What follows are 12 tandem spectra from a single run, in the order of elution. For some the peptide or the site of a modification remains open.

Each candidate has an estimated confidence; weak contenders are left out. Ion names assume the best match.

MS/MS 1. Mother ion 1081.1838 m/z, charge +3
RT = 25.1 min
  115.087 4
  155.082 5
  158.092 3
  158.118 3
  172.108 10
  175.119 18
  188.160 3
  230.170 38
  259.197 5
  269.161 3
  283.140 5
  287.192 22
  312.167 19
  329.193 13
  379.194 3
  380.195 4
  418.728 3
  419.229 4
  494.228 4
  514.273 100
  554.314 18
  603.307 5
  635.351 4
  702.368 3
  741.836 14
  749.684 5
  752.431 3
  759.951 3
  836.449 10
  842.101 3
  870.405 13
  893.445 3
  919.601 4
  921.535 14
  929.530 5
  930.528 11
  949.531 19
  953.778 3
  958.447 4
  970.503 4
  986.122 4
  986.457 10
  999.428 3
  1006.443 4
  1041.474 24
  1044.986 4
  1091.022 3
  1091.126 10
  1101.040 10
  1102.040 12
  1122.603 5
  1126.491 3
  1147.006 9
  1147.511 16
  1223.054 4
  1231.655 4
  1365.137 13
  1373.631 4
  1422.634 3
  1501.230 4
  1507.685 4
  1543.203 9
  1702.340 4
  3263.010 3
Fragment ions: [(175.119, "y1"), (329.193, "y3"), (514.273, "y5"), (870.405, "y9"), (1041.474, "y11"), (741.836, "y15²⁺"), (1147.006, "y24²⁺"), (287.192, "b1"), (554.314, "b4"), (836.449, "b7"), (949.531, "b8"), (1231.655, "b11"), (1101.040, "b21²⁺"), (158.092, "y1-NH3"), (312.167, "y3-NH3"), (1223.054, "y26-H2O²⁺"), (259.197, "a1"), (921.535, "a8"), (155.082, "int(GP)"), (283.140, "int(GPQ)"), (230.170, "cleaved tag"), (1147.511, "y24²⁺+i")]
Suggested sequence: (+229.16)-GPP(+15.99)GPQGLPGQP(+15.99)GTAGEP(+15.99)GRDGNPGSDGQPGR (unlikely, 35%)

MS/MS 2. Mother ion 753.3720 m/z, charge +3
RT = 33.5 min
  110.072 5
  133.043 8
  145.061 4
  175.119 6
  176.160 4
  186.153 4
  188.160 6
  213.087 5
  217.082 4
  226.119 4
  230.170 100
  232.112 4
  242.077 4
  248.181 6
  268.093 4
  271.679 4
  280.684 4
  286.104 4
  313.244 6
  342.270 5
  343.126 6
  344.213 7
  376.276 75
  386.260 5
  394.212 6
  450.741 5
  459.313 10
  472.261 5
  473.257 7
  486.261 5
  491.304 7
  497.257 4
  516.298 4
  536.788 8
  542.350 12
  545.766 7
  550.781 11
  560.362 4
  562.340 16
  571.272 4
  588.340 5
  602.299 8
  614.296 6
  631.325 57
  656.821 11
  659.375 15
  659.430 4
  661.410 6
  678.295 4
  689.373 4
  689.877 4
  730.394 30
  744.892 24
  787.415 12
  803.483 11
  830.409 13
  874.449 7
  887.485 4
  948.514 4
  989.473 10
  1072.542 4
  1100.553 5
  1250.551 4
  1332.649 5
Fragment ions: [(376.276, "y1"), (516.298, "b3"), (631.325, "b4"), (730.394, "b5"), (1072.542, "b9"), (614.296, "b4-NH3"), (133.043, "imm. C(cam)"), (230.170, "cleaved tag")]
Suggested sequence: (+229.16)-QSADVP(+15.99)AGTMEEC(+57.02)MQK(+229.16) at M+2 (unlikely, 35%) or (+229.16)-QSADVPAGTM(+15.99)EEC(+57.02)MQK(+229.16) at M+2 (unlikely, 10%)
Too few site-determining ions to place the modification firmly.

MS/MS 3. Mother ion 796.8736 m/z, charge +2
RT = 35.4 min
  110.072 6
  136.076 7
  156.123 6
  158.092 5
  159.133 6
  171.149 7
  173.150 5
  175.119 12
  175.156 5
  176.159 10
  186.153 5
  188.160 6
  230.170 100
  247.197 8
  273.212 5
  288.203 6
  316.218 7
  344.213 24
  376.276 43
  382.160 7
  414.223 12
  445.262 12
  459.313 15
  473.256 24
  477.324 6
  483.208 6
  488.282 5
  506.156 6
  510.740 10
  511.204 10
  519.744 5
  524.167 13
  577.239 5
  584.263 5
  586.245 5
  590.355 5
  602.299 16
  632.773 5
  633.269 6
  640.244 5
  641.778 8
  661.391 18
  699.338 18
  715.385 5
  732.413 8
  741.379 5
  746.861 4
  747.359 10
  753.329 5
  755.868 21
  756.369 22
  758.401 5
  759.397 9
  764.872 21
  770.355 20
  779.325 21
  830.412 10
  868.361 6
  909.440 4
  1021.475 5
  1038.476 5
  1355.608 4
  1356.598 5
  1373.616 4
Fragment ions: [(376.276, "y1"), (344.213, "b1"), (473.256, "b2"), (602.299, "b3"), (715.385, "b4"), (868.361, "b5"), (590.355, "y3-CH4SO"), (661.391, "y4-CH4SO"), (316.218, "a1"), (445.262, "a2"), (764.872, "prec-CH4SO²⁺"), (230.170, "cleaved tag")]
Suggested sequence: (+229.16)-NEELDAM(+15.99)MK(+229.16) plus a calcium ion in place of two protons (+37.947 Da), site not determined (possible, 55%) or (+229.16)-NEELDAMM(+15.99)K(+229.16) and a calcium ion in place of two protons (+37.947 Da), position not fixed by the fragments (unlikely, 35%)
Too few site-determining ions to place the modification firmly.

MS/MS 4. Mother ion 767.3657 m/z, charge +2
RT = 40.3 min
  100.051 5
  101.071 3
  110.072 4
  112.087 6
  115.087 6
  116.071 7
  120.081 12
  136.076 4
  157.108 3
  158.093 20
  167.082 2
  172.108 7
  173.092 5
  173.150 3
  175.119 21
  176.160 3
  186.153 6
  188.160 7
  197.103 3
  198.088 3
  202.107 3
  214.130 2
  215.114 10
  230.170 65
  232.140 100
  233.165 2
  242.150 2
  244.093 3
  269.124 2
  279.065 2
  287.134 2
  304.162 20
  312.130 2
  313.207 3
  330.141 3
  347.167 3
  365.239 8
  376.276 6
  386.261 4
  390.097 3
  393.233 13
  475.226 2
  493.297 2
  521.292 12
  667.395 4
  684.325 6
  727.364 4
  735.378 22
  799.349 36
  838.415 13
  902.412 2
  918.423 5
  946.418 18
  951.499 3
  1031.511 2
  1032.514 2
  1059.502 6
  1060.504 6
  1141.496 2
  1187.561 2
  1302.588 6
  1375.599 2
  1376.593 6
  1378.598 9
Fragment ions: [(175.119, "y1"), (232.140, "y2"), (347.167, "y3"), (475.226, "y4"), (735.378, "y6"), (1141.496, "y9"), (393.233, "b1"), (521.292, "b2"), (684.325, "b3"), (799.349, "b4"), (946.418, "b5"), (1059.502, "b6"), (1187.561, "b7"), (1302.588, "b8"), (157.108, "y1-H2O"), (158.093, "y1-NH3"), (214.130, "y2-H2O"), (215.114, "y2-NH3"), (330.141, "y3-NH3"), (365.239, "a1"), (493.297, "a2"), (918.423, "a5"), (1031.511, "a6"), (242.150, "int(LQ)"), (244.093, "int(QD)"), (279.065, "int(M(+31.99)D)"), (101.071, "imm. Q"), (112.087, "imm. R-NH3"), (120.081, "imm. F"), (136.076, "imm. Y"), (230.170, "cleaved tag"), (1032.514, "a6+i"), (1060.504, "b6+i")]
Suggested sequence: (+229.16)-YQM(+31.99)DFLQDGR (probable, 90%)
Monoisotopic mass: 1532.7132 Da; Bonds covered: 9 of 9; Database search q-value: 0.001

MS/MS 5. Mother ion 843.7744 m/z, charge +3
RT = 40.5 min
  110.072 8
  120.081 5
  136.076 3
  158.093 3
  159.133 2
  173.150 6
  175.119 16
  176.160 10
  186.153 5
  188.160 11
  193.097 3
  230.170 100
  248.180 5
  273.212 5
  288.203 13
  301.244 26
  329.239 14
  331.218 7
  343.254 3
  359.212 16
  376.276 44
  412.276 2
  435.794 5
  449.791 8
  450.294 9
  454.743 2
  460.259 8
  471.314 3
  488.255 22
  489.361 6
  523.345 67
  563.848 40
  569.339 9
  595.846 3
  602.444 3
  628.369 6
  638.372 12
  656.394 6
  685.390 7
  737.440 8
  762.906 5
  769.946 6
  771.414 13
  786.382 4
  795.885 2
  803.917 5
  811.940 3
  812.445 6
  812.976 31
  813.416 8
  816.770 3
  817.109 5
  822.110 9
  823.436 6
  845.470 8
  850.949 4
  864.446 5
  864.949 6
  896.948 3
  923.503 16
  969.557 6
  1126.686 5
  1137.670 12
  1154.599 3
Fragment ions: [(376.276, "y1"), (523.345, "y2"), (638.372, "y3"), (737.440, "y4"), (923.503, "y6"), (329.239, "b1"), (595.846, "b6²⁺"), (412.276, "b2-CH4SO"), (1126.686, "b6-CH4SO"), (301.244, "a1"), (120.081, "imm. F"), (230.170, "cleaved tag")]
Suggested sequence: (+229.16)-VM(+15.99)K(+229.16)ELDEN(+0.98)GDGEVDFK(+229.16) (likely, 80%)

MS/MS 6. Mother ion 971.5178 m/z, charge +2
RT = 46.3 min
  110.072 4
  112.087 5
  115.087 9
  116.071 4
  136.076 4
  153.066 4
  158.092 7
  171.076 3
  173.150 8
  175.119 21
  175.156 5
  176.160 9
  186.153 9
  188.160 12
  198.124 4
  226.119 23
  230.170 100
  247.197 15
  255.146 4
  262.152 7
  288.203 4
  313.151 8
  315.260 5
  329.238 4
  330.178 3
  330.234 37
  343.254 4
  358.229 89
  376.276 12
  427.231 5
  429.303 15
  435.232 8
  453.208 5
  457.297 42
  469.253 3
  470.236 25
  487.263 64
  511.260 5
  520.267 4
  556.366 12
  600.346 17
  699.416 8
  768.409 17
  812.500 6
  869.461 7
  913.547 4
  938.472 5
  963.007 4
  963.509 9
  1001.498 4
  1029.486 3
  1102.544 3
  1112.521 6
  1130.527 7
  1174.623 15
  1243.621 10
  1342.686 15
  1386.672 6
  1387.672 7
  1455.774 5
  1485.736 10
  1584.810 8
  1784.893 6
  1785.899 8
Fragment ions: [(175.119, "y1"), (262.152, "y2"), (487.263, "y4"), (600.346, "y5"), (699.416, "y6"), (812.500, "y7"), (913.547, "y8"), (1174.623, "y10"), (1386.672, "y12"), (1485.736, "y13"), (1584.810, "y14"), (358.229, "b1"), (457.297, "b2"), (556.366, "b3"), (768.409, "b5"), (869.461, "b6"), (1029.486, "b7"), (1130.527, "b8"), (1243.621, "b9"), (1342.686, "b10"), (1455.774, "b11"), (158.092, "y1-NH3"), (469.253, "y4-H2O"), (470.236, "y4-NH3"), (1112.521, "b8-H2O"), (330.234, "a1"), (429.303, "a2"), (1001.498, "a7"), (1102.544, "a8"), (963.007, "prec-NH3²⁺"), (198.124, "int(PQ-CO)"), (226.119, "int(PQ)"), (313.151, "int(PQS)"), (112.087, "imm. R-NH3"), (230.170, "cleaved tag"), (963.509, "prec-NH3²⁺+i"), (1387.672, "y12+i")]
Suggested sequence: (+229.16)-QVVD(-18.01)DTC(+57.02)TLVIPQSR (possible, 45%) or (+229.16)-QVVDD(-18.01)TC(+57.02)TLVIPQSR (possible, 45%)
Too few site-determining ions to place the modification firmly.

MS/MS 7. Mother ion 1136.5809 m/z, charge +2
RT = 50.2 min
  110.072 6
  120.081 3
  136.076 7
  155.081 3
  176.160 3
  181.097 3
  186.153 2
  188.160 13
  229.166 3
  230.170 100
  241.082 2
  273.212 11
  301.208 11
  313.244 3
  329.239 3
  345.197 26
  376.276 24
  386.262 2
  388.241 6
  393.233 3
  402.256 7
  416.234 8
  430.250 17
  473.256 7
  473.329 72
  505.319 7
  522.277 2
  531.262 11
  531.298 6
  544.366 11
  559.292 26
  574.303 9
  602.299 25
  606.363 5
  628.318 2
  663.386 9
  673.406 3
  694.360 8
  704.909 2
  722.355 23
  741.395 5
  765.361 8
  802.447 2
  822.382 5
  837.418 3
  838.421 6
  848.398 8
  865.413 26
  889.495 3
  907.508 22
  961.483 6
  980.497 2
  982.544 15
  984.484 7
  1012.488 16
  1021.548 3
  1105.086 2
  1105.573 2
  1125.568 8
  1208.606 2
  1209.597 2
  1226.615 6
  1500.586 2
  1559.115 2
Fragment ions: [(376.276, "y1"), (473.329, "y2"), (544.366, "y3"), (673.406, "y4"), (802.447, "y5"), (574.303, "y8²⁺"), (301.208, "b1"), (430.250, "b2"), (559.292, "b3"), (722.355, "b4"), (865.413, "b5"), (1012.488, "b6"), (1125.568, "b7"), (1226.615, "b8"), (982.544, "y7-CH4SO"), (1208.606, "b8-H2O"), (273.212, "a1"), (402.256, "a2"), (531.298, "a3"), (694.360, "a4"), (837.418, "a5"), (984.484, "a6"), (120.081, "imm. F"), (136.076, "imm. Y"), (230.170, "cleaved tag")]
Suggested sequence: (+229.16)-AEEYE(+14.02)FLTPM(+15.99)EEAPK(+229.16) (probable, 85%) or (+229.16)-AEEYE(+14.02)FLTP(+15.99)MEEAPK(+229.16) (unlikely, 5%)
Too few site-determining ions to place the modification firmly.
Monoisotopic mass: 2271.1386 Da; Bonds covered: 13 of 14; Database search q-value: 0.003

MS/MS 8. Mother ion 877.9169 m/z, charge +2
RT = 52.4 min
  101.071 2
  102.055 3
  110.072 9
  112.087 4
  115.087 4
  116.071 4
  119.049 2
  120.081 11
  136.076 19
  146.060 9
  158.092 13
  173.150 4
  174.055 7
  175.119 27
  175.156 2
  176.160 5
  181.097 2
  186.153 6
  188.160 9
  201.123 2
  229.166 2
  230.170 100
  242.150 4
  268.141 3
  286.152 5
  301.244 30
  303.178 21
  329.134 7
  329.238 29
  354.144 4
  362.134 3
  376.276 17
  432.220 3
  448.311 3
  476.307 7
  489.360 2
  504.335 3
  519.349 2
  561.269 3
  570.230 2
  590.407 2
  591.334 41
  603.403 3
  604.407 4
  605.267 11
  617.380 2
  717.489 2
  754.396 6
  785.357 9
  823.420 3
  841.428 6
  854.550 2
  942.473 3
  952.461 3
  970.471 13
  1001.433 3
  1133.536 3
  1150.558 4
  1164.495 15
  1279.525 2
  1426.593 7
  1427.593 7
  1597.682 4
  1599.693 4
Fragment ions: [(175.119, "y1"), (303.178, "y3"), (432.220, "y4"), (785.357, "y6"), (1001.433, "y8"), (1164.495, "y9"), (1279.525, "y10"), (1426.593, "y11"), (329.238, "b1"), (476.307, "b2"), (591.334, "b3"), (754.396, "b4"), (841.428, "b5"), (970.471, "b6"), (1133.536, "b7"), (158.092, "y1-NH3"), (286.152, "y3-NH3"), (605.267, "y5-NH3"), (823.420, "b5-H2O"), (952.461, "b6-H2O"), (301.244, "a1"), (448.311, "a2"), (942.473, "a6"), (354.144, "int(YW(+3.99))"), (102.055, "imm. E"), (112.087, "imm. R-NH3"), (120.081, "imm. F"), (136.076, "imm. Y"), (230.170, "cleaved tag"), (1427.593, "y11+i")]
Suggested sequence: (+229.16)-VFDYSEYW(+3.99)EGAR (probable, 90%)
Monoisotopic mass: 1753.8151 Da; Bonds covered: 10 of 11; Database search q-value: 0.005

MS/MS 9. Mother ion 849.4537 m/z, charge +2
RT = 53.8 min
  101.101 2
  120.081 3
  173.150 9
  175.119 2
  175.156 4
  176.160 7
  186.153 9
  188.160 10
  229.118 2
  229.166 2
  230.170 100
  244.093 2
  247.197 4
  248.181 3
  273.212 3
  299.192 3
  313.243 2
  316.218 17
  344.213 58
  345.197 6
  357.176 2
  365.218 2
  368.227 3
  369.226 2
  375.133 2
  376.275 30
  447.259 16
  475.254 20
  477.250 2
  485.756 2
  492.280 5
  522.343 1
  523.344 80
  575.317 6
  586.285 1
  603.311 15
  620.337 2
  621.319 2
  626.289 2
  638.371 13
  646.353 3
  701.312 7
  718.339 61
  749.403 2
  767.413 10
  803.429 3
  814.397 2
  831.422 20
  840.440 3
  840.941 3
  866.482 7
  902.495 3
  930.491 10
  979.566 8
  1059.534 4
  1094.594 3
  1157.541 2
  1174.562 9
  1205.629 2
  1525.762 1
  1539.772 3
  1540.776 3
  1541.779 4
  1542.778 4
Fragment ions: [(376.275, "y1"), (523.344, "y2"), (638.371, "y3"), (767.413, "y4"), (866.482, "y5"), (979.566, "y6"), (1094.594, "y7"), (344.213, "b1"), (475.254, "b2"), (603.311, "b3"), (718.339, "b4"), (831.422, "b5"), (930.491, "b6"), (1059.534, "b7"), (1174.562, "b8"), (749.403, "y4-H2O"), (1205.629, "y8-NH3"), (586.285, "b3-NH3"), (701.312, "b4-NH3"), (814.397, "b5-NH3"), (1157.541, "b8-NH3"), (316.218, "a1"), (447.259, "a2"), (575.317, "a3"), (803.429, "a5"), (902.495, "a6"), (840.440, "prec-NH3²⁺"), (229.118, "int(DL)"), (244.093, "int(QD)"), (357.176, "int(QDL)"), (375.133, "int(MQD)"), (120.081, "imm. F"), (230.170, "cleaved tag"), (840.941, "prec-NH3²⁺+i")]
Suggested sequence: (+229.16)-NMQDLVEDFK(+229.16) at M+1 (probable, 90%)
Monoisotopic mass: 1695.8908 Da; Bonds covered: 9 of 9

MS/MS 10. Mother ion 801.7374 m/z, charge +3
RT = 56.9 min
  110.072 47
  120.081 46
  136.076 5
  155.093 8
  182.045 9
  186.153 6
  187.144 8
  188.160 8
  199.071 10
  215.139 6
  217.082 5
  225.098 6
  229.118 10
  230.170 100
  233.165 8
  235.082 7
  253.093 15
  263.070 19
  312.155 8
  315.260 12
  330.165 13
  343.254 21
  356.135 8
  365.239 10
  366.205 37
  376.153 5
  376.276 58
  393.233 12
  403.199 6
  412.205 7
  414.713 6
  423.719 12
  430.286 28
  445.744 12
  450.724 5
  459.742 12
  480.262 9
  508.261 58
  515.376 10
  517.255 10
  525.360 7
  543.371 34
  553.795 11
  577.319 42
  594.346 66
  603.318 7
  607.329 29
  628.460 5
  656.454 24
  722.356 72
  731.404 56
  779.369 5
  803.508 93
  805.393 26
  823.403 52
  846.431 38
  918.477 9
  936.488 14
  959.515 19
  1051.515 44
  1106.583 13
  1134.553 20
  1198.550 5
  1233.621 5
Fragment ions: [(376.276, "y1"), (594.346, "y2"), (731.404, "y3"), (366.205, "y3²⁺"), (846.431, "y4"), (423.719, "y4²⁺"), (959.515, "y5"), (480.262, "y5²⁺"), (1106.583, "y6"), (553.795, "y6²⁺"), (393.233, "b1"), (508.261, "b2"), (607.329, "b3"), (722.356, "b4"), (823.403, "b5"), (936.488, "b6"), (1051.515, "b7"), (1198.550, "b8"), (577.319, "y2-NH3"), (414.713, "y4-H2O²⁺"), (805.393, "b5-H2O"), (918.477, "b6-H2O"), (1134.553, "b8-CH4SO"), (1233.621, "b9-CH4SO"), (365.239, "a1"), (187.144, "int(TL-CO)"), (199.071, "int(DT-H2O)"), (215.139, "int(TL)"), (217.082, "int(DT)"), (225.098, "int(DH-CO)"), (229.118, "int(LD)"), (253.093, "int(DH)"), (263.070, "int(DM(+15.99))"), (312.155, "int(DTL-H2O)"), (330.165, "int(DTL)"), (356.135, "int(HW(+31.99))"), (376.153, "int(LDM(+15.99))"), (110.072, "imm. H"), (120.081, "imm. F"), (136.076, "imm. Y"), (230.170, "cleaved tag")]
Suggested sequence: (+229.16)-YDVDTLDM(+15.99)VFLDHW(+31.99)K(+229.16) (probable, 90%)
Monoisotopic mass: 2402.1870 Da; Bonds covered: 14 of 14; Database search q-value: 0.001

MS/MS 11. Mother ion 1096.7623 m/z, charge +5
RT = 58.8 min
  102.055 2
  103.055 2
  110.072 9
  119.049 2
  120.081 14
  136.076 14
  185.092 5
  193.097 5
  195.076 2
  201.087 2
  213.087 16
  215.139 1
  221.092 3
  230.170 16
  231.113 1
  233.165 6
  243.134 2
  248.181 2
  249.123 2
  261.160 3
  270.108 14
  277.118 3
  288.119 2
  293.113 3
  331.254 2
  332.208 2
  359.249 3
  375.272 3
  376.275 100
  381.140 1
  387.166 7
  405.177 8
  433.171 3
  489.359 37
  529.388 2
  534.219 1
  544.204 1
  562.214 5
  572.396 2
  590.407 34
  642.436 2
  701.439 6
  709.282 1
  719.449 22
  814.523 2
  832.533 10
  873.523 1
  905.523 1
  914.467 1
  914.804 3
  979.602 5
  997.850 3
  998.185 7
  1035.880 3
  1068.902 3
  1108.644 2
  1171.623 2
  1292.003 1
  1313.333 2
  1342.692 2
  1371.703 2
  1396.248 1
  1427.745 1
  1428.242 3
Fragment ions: [(376.275, "y1"), (489.359, "y2"), (590.407, "y3"), (719.449, "y4"), (832.533, "y5"), (979.602, "y6"), (1108.644, "y7"), (529.388, "b3²⁺"), (642.436, "b5²⁺"), (905.523, "b9²⁺"), (1342.692, "b16²⁺"), (914.467, "b17³⁺"), (1427.745, "b18²⁺"), (997.850, "b19³⁺"), (359.249, "y1-NH3"), (572.396, "y3-H2O"), (701.439, "y4-H2O"), (814.523, "y5-H2O"), (185.092, "int(DP-CO)"), (193.097, "int(GY-CO)"), (201.087, "int(AE)"), (213.087, "int(DP)"), (215.139, "int(TL)"), (221.092, "int(GY)"), (233.165, "int(FL-CO)"), (243.134, "int(LE)"), (249.123, "int(EF-CO)"), (261.160, "int(FL)"), (270.108, "int(PDG)"), (277.118, "int(EF)"), (293.113, "int(YE)"), (433.171, "int(PDGY)"), (562.214, "int(PDGYE)"), (709.282, "int(PDGYEF)"), (102.055, "imm. E"), (110.072, "imm. H"), (120.081, "imm. F"), (136.076, "imm. Y"), (230.170, "cleaved tag"), (914.804, "b17³⁺+i"), (998.185, "b19³⁺+i"), (1428.242, "b18²⁺+i")]
Suggested sequence: (+229.16)-K(+229.16)LK(+229.16)PESM(+15.99)YETWEDDLDGIHIVAFAEEADPDGYEFLETLK(+229.16) at M+3 (probable, 85%)
Monoisotopic mass: 5475.7771 Da; Bonds covered: 14 of 38; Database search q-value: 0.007

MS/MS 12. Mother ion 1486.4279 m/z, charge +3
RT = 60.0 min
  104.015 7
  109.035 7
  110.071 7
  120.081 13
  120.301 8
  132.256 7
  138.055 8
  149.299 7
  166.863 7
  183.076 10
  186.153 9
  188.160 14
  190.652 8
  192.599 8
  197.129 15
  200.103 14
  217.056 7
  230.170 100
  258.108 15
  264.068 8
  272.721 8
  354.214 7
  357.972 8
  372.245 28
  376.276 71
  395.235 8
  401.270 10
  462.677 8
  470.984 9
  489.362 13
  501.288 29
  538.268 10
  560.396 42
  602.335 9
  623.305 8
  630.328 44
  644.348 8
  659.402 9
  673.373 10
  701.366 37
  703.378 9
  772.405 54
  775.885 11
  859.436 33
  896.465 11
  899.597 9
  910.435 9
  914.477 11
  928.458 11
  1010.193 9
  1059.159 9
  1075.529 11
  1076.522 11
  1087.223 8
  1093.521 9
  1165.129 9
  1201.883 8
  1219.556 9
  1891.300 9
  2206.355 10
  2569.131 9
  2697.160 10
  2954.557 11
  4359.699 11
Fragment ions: [(376.276, "y1"), (489.362, "y2"), (560.396, "y3"), (372.245, "b2"), (501.288, "b3"), (630.328, "b4"), (701.366, "b5"), (772.405, "b6"), (859.436, "b7"), (928.458, "b8-H2O"), (1075.529, "b9-H2O"), (602.335, "a4"), (673.373, "a5"), (200.103, "int(QA)"), (258.108, "int(EQ)"), (110.071, "imm. H"), (120.081, "imm. F"), (230.170, "cleaved tag")]
Suggested sequence: (+229.16)-AAEEAASSFSGLQAQLAQAEQLAQSLQETAHQEQDALK(+229.16) at M+1 (likely, 75%) or (+229.16)-AAEEAASSFSGLQ(+0.98)AQLAQAEQLAQSLQETAHQEQDALK(+229.16) (unlikely, 5%)
The 1 Da shift has two readings: isotope or deamidation.

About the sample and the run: Source organism: Mus musculus. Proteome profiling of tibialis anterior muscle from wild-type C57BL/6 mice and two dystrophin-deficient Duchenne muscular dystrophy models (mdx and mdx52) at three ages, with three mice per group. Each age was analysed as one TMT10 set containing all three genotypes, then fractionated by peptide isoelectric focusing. Conditions of this sample: strain: C57BL/6 background; material: tibialis anterior muscle; health: mixed: healthy and Duchenne muscular dystrophy models; time: 80 weeks of age; multiplexed genotypes: wild type, mdx, mdx52 (3 mice each); fraction: IEF fraction 24. Proteolysis was carried out with trypsin. Spectra were acquired by HCD fragmentation; the instrument was Q Exactive.